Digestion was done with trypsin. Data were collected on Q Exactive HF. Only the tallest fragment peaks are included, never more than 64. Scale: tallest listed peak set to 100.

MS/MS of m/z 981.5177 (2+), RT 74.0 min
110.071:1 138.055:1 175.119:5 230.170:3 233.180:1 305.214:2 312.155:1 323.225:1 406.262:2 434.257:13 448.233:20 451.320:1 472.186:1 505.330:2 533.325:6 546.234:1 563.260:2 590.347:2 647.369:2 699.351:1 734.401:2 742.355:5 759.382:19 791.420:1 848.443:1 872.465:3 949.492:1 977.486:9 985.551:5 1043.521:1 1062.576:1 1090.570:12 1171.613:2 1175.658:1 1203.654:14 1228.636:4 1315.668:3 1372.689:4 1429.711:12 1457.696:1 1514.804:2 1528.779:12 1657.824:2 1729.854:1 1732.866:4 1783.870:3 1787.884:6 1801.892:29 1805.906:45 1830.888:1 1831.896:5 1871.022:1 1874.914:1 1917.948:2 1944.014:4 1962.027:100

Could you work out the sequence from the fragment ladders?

Precursor m/z 981.5177 at 2+ works out to 1961.021 Da neutral mass.

Start at 19.018 (water plus a proton) and follow the y series from the C-terminus:
y1 175.119: +156.101 = R
y3 448.233: +273.114 = a gap consistent with C(+57.02) + L/I, or S + W
y4 563.260: +115.027 = D
y6 759.382: +196.122 = a gap consistent with P + V
y7 872.465: +113.083 = L/I
y8 985.551: +113.086 = L/I
y 1171.613: +186.062 = a gap consistent with W, or A + D, or E + G
y 1228.636: +57.023 = G
y 1315.668: +87.032 = S
y 1372.689: +57.021 = G
y 1429.711: +57.022 = G
y 1528.779: +99.068 = V
How far from the last y ion to MH+? 433.25 = E with the terminal +304.21

The b series goes from the N-terminus, and its starting value is a proton (1.007):
b1 434.257: +433.250 = E with the terminal +304.21
b2 533.325: +99.068 = V
b3 590.347: +57.022 = G
b4 647.369: +57.022 = G
b5 734.401: +87.032 = S
b6 791.420: +57.019 = G
b7 848.443: +57.023 = G
b8 977.486: +129.043 = E
b9 1090.570: +113.084 = L/I
b10 1203.654: +113.084 = L/I
b 1514.804: +311.150 = a gap, not read here
From the end of the b ladder to the whole peptide (MH+, less water): 429.21 = a gap, not read here

So far the sequence reads (+304.21)-EVGGSGGELL<gap 196.122>D<gap 273.114>R, with masses in place of the unread parts. Any L could be I.

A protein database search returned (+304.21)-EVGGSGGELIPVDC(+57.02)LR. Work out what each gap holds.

196.122: PV, 196.121 by calculation
273.114: C(+57.02)L, 273.115 by calculation
Total: 1961.021 Da calculated, 1961.021 Da from the precursor.

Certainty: very high
Fragment annotation: 175.119 [y1]; 305.214 [cleaved tag]; 312.155 [int(PVD)]; 406.262 [a1]; 434.257 [b1]; 448.233 [y3]; 472.186 [int(PVDC(+57.02))]; 505.330 [a2]; 533.325 [b2]; 546.234 [y4-NH3]; 563.260 [y4]; 590.347 [b3]; 647.369 [b4]; 734.401 [b5]; 742.355 [y6-NH3]; 759.382 [y6]; 791.420 [b6]; 848.443 [b7]; 872.465 [y7]; 949.492 [a8]; 977.486 [b8]; 985.551 [y8]; 1062.576 [a9]; 1090.570 [b9]; 1171.613 [y10]; 1175.658 [a10]; 1203.654 [b10]; 1228.636 [y11]; 1315.668 [y12]; 1372.689 [y13]; 1429.711 [y14]; 1514.804 [b13]; 1528.779 [y15]; 1962.027 [precursor]